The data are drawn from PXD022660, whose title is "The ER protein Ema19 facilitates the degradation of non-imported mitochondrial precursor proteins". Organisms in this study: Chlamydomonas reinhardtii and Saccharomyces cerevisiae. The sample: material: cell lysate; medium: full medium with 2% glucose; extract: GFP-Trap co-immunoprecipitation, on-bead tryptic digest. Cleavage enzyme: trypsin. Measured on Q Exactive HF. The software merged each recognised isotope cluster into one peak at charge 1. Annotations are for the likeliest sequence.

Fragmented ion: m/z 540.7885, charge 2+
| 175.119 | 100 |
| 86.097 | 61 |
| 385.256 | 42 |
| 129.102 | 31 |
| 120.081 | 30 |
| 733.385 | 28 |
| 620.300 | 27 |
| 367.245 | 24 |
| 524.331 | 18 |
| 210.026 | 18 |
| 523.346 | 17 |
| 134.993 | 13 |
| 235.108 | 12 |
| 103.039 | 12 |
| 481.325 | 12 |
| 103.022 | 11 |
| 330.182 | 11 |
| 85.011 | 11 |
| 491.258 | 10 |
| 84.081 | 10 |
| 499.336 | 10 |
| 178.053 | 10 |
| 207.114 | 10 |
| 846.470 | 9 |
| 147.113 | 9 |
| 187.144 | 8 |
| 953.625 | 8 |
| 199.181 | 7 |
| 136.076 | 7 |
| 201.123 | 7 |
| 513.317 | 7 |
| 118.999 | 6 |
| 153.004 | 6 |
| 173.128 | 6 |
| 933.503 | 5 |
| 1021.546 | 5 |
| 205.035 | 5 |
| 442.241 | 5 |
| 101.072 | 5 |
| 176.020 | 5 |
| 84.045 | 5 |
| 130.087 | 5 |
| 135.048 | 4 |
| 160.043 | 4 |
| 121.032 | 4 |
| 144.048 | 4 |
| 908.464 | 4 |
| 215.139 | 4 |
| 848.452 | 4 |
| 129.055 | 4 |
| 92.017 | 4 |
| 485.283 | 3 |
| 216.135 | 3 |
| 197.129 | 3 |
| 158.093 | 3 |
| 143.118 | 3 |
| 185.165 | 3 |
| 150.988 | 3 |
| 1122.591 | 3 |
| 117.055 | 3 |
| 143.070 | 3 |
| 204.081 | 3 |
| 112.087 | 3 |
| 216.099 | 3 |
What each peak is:
175.119	y1 +R
491.258	y4 +SQT
620.300	y5 +E
733.385	y6 +I
846.470	y7 +I
933.503	y8 +S
235.108	b2 +FS
158.093	y1-NH3
330.182	b3-H2O
207.114	a2
173.128	internal-SI-CO
201.123	internal-SI
216.099	internal-SQ
84.045	E-H2O immonium
86.097	L/I immonium
101.072	Q immonium
112.087	R-NH3 immonium
120.081	F immonium
Candidates:
  FSIIESQTR (high, 99%)
Chemical formula: C47H77N13O16 | Monoisotopic mass: 1079.5611 Da | Matched intensity: 46% | Protein match: mRNA-capping enzyme subunit beta (CET1, O13297) | Location: 368-376 | Organism: Saccharomyces cerevisiae